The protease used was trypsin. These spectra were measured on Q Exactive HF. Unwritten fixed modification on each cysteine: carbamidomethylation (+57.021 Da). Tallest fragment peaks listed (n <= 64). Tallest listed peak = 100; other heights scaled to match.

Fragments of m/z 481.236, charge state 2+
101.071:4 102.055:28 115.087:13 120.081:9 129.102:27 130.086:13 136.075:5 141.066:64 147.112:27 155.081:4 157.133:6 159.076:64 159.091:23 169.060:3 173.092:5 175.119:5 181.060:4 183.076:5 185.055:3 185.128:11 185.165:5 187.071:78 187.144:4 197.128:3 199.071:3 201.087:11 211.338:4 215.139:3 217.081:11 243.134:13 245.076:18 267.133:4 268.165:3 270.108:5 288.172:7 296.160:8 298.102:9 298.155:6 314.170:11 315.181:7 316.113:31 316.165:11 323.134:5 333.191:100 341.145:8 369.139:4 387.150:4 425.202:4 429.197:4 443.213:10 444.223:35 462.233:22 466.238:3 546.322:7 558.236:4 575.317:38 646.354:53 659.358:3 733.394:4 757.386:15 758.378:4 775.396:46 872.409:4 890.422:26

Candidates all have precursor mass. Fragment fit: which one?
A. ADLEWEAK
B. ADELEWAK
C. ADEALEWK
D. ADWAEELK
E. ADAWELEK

Answer: C

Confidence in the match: confident
Peak assignments: 147.112 is y1, 333.191 is y2, 462.233 is y3, 575.317 is y4, 646.354 is y5, 775.396 is y6, 890.422 is y7, 187.071 is b2, 316.113 is b3, 387.150 is b4, 129.102 is y1-H2O, 130.086 is y1-NH3, 315.181 is y2-H2O, 316.165 is y2-NH3, 444.223 is y3-H2O, 757.386 is y6-H2O, 872.409 is y7-H2O, 169.060 is b2-H2O, 298.102 is b3-H2O, 369.139 is b4-H2O, 159.076 is a2, 157.133 is internal-AL-CO, 173.092 is internal-EA-CO, 183.076 is internal-EA-H2O, 185.128 is internal-AL, 201.087 is internal-EA, 215.139 is internal-LE-CO, 217.081 is internal-DE-CO, 243.134 is internal-LE, 245.076 is internal-DE, 296.160 is internal-EAL-H2O, 314.170 is internal-EAL, 429.197 is internal-DEAL, 443.213 is internal-EALE, 102.055 is imm(E), 159.091 is imm(W)